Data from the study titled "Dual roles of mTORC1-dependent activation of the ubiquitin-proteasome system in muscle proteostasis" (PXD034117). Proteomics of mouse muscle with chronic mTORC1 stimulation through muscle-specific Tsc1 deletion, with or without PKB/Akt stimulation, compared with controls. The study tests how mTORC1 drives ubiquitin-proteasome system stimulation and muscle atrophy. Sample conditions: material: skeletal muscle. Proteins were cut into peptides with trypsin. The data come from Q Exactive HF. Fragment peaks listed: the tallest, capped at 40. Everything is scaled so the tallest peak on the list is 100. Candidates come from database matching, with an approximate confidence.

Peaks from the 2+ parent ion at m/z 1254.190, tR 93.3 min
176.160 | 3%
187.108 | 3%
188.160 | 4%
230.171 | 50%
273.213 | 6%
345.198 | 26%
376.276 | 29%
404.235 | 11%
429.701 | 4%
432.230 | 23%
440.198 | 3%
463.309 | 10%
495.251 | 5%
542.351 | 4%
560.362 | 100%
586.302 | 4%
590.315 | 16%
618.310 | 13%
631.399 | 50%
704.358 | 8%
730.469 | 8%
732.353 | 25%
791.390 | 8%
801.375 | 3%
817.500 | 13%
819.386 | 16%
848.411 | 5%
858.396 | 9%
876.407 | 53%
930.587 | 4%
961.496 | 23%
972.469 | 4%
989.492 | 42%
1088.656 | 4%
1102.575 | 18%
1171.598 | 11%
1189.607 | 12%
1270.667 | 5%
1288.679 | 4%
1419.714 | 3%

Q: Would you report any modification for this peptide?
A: Yes. What should be reported: a TMT 6/10/11-plex tag on the N-terminus and a TMT 6/10/11-plex tag on K20.

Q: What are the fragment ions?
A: 376.276 is y1, 463.309 is y2, 560.362 is y3, 631.399 is y4, 730.469 is y5, 817.500 is y6, 930.587 is y7, 1088.656 is y9, 345.198 is b1, 432.230 is b2, 618.310 is b3, 732.353 is b4, 819.386 is b5, 876.407 is b6, 989.492 is b7, 1102.575 is b8, 1189.607 is b9, 1288.679 is b10, 1419.714 is b11, 542.351 is y3-H2O, 801.375 is b5-H2O, 858.396 is b6-H2O, 972.469 is b7-NH3, 1171.598 is b9-H2O, 1270.667 is b10-H2O, 404.235 is a2, 590.315 is a3, 704.358 is a4, 791.390 is a5, 848.411 is a6, 961.496 is a7, 187.108 is internal SV, 230.171 is whole tag

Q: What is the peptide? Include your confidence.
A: [+229.1629]-DSWNSGIISVMSALSVAPSK[+229.1629]
Estimated confidence: confident
Other candidates: n/a

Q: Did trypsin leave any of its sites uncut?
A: No missed sites.